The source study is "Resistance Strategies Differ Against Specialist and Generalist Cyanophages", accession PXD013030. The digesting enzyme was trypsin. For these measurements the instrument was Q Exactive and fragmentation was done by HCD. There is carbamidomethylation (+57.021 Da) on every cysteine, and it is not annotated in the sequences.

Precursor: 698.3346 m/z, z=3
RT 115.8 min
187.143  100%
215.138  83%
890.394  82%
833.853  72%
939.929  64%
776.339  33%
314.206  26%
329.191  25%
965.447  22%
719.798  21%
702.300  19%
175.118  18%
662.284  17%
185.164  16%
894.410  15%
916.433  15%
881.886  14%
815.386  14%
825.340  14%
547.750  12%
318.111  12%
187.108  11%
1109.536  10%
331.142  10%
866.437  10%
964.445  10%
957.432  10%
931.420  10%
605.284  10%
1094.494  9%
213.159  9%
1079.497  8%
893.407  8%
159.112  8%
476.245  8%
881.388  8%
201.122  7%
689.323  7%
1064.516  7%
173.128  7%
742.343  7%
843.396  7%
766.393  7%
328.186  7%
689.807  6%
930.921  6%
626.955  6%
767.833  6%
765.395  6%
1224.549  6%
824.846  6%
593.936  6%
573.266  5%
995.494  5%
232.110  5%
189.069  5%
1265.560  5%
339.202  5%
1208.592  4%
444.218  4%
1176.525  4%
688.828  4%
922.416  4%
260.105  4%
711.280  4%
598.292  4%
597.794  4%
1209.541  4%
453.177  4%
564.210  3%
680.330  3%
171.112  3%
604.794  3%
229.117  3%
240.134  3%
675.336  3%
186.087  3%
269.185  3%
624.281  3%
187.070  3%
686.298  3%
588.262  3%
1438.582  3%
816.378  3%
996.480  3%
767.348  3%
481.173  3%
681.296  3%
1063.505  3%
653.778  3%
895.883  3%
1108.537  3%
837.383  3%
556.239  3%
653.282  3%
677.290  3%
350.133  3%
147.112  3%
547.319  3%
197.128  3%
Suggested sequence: TLVIDIDNDHNTHETAER
Posterior probability: 99%
Formula: C86H137N27O34; Calculated monoisotopic mass: 2091.9821 Da; Error: -0.1 ppm; Cleavages seen: 13 of 17; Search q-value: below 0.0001; Observed mass: 2091.982 Da
What each peak is: 175.12 -> y1 | 185.16 -> LV-CO internal | 187.14 -> a2 | 197.13 -> b2-H2O | 201.12 -> ID-CO internal | 213.16 -> LV internal | 215.14 -> b2 | 229.12 -> ID internal | 314.21 -> b3 | 328.19 -> VID internal | 476.25 -> y4 | 547.75 -> y9++ | 588.26 -> y5-NH3 | 593.94 -> y15+++ | 605.28 -> y5 | 626.96 -> y16+++ | 653.28 -> y11-H2O++ | 653.78 -> y11-NH3++ | 662.28 -> y11++ | 711.28 -> y12-NH3++ | 719.80 -> y12++ | 742.34 -> y6 | 767.83 -> y13-NH3++ | 776.34 -> y13++ | 824.85 -> y14-H2O++ | 825.34 -> y14-NH3++ | 833.85 -> y14++ | 843.40 -> y7 | 881.39 -> y15-H2O++ | 881.89 -> y15-NH3++ | 890.39 -> y15++ | 930.92 -> y16-H2O++ | 931.42 -> y16-NH3++ | 939.93 -> y16++ | 957.43 -> y8 | 1094.49 -> y9 | 1438.58 -> y12